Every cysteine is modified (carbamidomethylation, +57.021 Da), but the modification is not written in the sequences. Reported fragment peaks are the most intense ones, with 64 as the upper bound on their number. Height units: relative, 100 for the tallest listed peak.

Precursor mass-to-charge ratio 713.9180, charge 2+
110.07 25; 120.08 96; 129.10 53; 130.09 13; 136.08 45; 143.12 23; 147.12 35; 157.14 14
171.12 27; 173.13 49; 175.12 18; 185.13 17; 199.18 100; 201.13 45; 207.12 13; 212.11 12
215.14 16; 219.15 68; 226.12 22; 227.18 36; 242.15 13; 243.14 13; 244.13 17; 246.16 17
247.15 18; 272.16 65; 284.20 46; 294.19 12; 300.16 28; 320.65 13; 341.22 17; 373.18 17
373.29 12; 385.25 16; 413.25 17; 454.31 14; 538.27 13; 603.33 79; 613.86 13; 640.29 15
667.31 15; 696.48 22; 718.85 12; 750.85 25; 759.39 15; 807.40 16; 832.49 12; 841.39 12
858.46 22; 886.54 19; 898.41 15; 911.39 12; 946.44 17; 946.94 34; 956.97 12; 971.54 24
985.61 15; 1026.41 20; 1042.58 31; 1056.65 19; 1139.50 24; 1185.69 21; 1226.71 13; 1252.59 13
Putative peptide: SIALALVNHDVFK 99%
Mods: none
Molecular formula: C66H107N17O18
Intensity explained: 35%
Cleavages seen: 8 of 12
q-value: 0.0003
Protein: Aminomethyltransferase (gcvT, A0A2X0S375)
Protein positions: 324-336
Taxon: Brochothrix thermosphacta
Fragment assignments: 147.12: y1, 294.19: y2, 759.39: y6, 858.46: y7, 971.54: y8, 1042.58: y9, 1226.71: y11, 613.86: y11^2, 201.13: b2, 272.16: b3, 385.25: b4, 129.10: y1-H2O, 130.09: y1-NH3, 173.13: a2, 284.20: internal-ALV, 110.07: imm. H, 120.08: imm. F
Probable second peptide in the scan: DKEAVDELAVLVK, charge 2, m/z 714.91; its peaks: 244.13: b2, 373.18: b3, 886.54: y8, 985.61: y9, 1185.69: y11

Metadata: Sample conditions: material: bacterial cells; medium: meat simulation medium; time: exponential growth phase. The protein sample was treated with trypsin for digestion. How were the spectra acquired? On Q Exactive HF-X, using HCD.